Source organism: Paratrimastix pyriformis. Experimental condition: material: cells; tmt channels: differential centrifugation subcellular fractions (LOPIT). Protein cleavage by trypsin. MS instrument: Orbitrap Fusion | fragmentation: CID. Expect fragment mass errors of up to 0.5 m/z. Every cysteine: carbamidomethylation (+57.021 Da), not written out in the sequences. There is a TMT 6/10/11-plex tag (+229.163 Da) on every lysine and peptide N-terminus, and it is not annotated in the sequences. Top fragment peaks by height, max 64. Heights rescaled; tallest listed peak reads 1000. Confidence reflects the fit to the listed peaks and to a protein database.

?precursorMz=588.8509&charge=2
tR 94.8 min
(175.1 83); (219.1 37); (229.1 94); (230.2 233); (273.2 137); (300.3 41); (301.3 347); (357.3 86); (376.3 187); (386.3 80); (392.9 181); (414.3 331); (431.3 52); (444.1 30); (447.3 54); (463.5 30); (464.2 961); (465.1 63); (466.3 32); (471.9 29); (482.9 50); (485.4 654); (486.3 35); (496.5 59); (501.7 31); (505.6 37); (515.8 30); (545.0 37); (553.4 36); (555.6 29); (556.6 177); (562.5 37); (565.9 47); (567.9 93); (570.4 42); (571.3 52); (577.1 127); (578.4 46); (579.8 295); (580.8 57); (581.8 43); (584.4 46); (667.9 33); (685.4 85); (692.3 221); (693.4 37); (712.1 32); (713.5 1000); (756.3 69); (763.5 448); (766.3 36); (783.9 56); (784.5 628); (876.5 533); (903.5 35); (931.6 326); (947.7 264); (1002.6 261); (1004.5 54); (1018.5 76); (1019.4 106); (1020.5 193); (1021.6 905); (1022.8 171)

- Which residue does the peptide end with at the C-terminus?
  R = arginine.

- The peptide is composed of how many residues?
  It has 9 residues.

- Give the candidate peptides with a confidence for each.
  ALAVEAFAR (prob. 0.99)

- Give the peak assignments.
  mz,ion
175.1,y_1
229.1,y_2-NH3
273.2,a_1
301.3,b_1
376.3,y_3-NH3
386.3,a_2
414.3,b_2
447.3,y_4-NH3
464.2,y_4
465.1,y_4 13C
485.4,b_3
486.3,b_3 13C
579.8,parent-H2O 2+
584.4,b_4
692.3,y_6
693.4,y_6 13C
713.5,b_5
763.5,y_7
784.5,b_6
876.5,y_8
931.6,b_7
1002.6,b_8

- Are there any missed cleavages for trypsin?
  There are none.

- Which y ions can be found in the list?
  y1, y4, y6, y7 and y8.

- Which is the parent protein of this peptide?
  CCT-beta (PAPYR_4665, A0ABQ8UPV6), residues 427 to 435.

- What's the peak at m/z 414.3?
  m/z 414.3 is identified as b_2, representing the first 2 residues (AL), charge 1+.